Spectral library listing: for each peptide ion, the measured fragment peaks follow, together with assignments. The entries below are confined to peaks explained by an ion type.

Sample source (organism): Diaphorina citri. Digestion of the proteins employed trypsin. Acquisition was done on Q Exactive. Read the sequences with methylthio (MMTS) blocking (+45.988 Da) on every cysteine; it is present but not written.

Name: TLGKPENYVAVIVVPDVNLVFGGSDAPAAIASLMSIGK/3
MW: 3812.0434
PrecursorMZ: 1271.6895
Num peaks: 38
312.155 42 internal VPD
317.217 17 y3
327.204 16 internal VNL
404.248 30 y4
412.219 21 internal GKPE
426.198 55 internal PDVN
504.207 13 internal PENY
511.286 30 internal PAAIAS
535.291 26 y5
537.283 15 b10++
539.281 67 internal PDVNL
586.819 17 b11++
587.322 24 b11++ isotope
638.349 64 internal PDVNLV
648.377 13 y6
735.403 32 y7
806.438 46 y8
903.456 18 b8
919.514 17 y9
990.556 15 y10
1002.514 24 b9
1073.554 30 b10
1158.650 76 y12
1172.630 62 b11
1229.704 34 y13
1285.723 26 b12
1286.721 36 b12 isotope
1344.715 20 y14
1345.714 28 y14 isotope
1384.789 49 b13
1431.752 19 y15
1483.852 93 b14
1484.858 100 b14 isotope
1488.763 42 y16
1545.791 59 y17
1692.875 75 y18
1791.931 18 y19
1792.928 30 y19 isotope
Conf.: 0.98

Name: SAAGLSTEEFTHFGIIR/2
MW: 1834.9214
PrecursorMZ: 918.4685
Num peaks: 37
131.081 11 a2
143.118 8 internal GL-CO
159.076 33 b2
171.112 8 internal GL
175.119 40 y1
200.103 26 internal AAG
201.124 8 internal LS
212.103 14 b3-H2O
230.113 15 b3
240.135 10 internal GLS-H2O
242.149 10 internal AGL
258.143 7 internal GLS
259.140 10 a4
269.124 35 b4-H2O
287.135 54 b4
288.202 19 y2
372.224 31 a5
382.207 19 b5-H2O
400.220 20 b5
458.308 41 y4
469.240 9 b6-H2O
605.374 27 y5
675.347 11 y11++
718.869 18 y12++
742.431 42 y6
803.918 31 y14++
839.433 15 y15++
839.931 20 y15++ isotope
843.480 33 y7
909.462 12 prec-H2O++
909.961 26 prec-NH3++
990.560 42 y8
1119.601 53 y9
1248.636 44 y10
1349.696 52 y11
1436.715 100 y12
1549.771 14 y13
Conf.: 0.99

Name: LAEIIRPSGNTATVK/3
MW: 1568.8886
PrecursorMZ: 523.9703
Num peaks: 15
129.102 61 y1-H2O
130.086 60 y1-NH3
147.112 86 y1
157.133 100 a2
185.128 67 b2
201.123 16 y4-NH3++
246.181 33 y2
314.171 24 b3
572.330 26 y11++
619.867 19 y12-H2O++
628.868 54 y12++
693.391 91 y13++
728.908 47 y14++
729.404 58 y14++ isotope
874.465 27 y9
Conf.: 0.99

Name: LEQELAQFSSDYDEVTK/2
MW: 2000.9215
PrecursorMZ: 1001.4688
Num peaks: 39
147.112 21 y1
201.123 25 internal VT
215.139 37 a2
229.118 19 internal EV
240.098 42 internal EQ-H2O
243.134 57 b2
248.161 42 y2
258.108 82 internal EQ
279.097 12 internal DY
330.165 12 internal EVT
347.228 26 y3
353.182 13 b3-H2O
354.166 29 b3-NH3
369.140 27 internal EQE-H2O
371.193 76 b3
387.151 16 internal EQE
442.231 11 internal QELA
445.192 19 internal DEVT
476.272 31 y4
482.225 23 b4-H2O
500.235 64 b4
585.323 16 a5
591.299 17 y5
613.322 27 b5
684.357 14 b6
754.361 36 y6
869.389 11 y7
956.419 25 y8
957.424 26 y8 isotope
1043.453 78 y9
1190.520 69 y10
1191.524 75 y10 isotope
1301.547 45 y11-NH3
1318.585 25 y11
1389.611 61 y12
1390.623 100 y12 isotope
1502.697 22 y13
1631.753 14 y14
1632.744 18 y14 isotope
Conf.: 0.99